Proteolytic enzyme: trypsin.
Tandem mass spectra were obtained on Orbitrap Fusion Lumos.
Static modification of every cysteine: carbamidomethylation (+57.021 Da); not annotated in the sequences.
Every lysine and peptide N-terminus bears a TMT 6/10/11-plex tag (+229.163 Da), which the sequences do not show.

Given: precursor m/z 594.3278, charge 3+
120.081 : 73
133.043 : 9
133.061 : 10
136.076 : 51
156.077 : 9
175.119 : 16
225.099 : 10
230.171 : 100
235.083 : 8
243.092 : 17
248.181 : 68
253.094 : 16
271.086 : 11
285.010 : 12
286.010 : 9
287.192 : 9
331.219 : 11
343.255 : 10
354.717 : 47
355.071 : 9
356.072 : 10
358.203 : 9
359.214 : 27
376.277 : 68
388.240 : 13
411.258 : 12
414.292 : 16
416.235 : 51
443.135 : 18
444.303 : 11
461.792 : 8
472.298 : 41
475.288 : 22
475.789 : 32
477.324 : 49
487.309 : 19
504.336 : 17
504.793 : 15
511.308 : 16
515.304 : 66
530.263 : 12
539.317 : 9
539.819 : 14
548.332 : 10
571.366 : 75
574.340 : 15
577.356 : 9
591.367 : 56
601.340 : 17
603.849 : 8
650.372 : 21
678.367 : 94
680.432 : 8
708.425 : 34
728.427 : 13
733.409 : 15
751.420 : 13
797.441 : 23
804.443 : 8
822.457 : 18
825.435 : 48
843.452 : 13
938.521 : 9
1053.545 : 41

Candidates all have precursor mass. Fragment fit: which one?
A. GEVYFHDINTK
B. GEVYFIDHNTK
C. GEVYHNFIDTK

Chosen: B (GEVYFIDHNTK). Compare the matched b and y ions: 8 for A, 12 for B and 6 for C.

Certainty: 99%
Annotated peaks:
ion	m/z
y1	376.277
y2	477.324
y3	591.367
y4	728.427
y5	843.452
b1	287.192
b2	416.235
b3	515.304
b4	678.367
b5	825.435
b6	938.521
b7	1053.545
y3-NH3	574.340
a2	388.240
a3	487.309
a4	650.372
a5	797.441
internal DH-CO	225.099
internal DH	253.094
imm. F	120.081
imm. Y	136.076
cleaved tag	230.171